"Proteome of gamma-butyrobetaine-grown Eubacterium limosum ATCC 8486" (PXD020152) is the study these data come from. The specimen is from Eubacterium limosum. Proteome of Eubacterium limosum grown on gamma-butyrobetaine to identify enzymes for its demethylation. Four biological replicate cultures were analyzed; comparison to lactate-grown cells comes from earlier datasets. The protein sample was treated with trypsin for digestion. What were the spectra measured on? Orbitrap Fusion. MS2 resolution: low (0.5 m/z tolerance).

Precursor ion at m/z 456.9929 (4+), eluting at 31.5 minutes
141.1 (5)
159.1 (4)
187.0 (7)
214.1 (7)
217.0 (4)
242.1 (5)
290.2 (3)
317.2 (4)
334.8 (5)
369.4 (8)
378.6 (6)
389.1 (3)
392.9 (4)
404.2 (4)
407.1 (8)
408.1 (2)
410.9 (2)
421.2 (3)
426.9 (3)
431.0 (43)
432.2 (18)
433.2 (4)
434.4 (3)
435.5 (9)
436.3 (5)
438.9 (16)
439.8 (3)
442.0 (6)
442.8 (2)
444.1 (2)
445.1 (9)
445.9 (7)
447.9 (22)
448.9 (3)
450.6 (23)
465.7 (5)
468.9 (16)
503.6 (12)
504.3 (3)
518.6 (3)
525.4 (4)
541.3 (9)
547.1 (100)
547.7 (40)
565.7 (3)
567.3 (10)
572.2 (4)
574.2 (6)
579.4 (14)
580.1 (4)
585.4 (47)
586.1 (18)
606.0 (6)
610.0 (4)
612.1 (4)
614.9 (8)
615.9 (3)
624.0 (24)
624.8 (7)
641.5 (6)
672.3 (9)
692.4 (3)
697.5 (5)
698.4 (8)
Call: ADMIIAHHPFIFN(deam)GIK
Probability correct: 0.98
Could also be: -
Theoretical neutral mass: 1823.9393 Da
Share of listed intensity explained: 50%
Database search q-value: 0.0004
Residues the ladder does not order: M3-I4, I5-H8, P9-F10, G14-K16
Ion assignments: 187.0 = b2; 317.2 = y3; 431.0 = b4; 432.2 = y4; 433.2 = y4 M+1; 445.1 = b8++; 468.9 = y8++; 503.6 = y13+++ or b13+++; 547.1 = y14+++; 567.3 = b10++; 579.4 = y5; 585.4 = y15+++; 614.9 = b11-H2O++; 624.0 = b11++; 692.4 = y6; 698.4 = y12++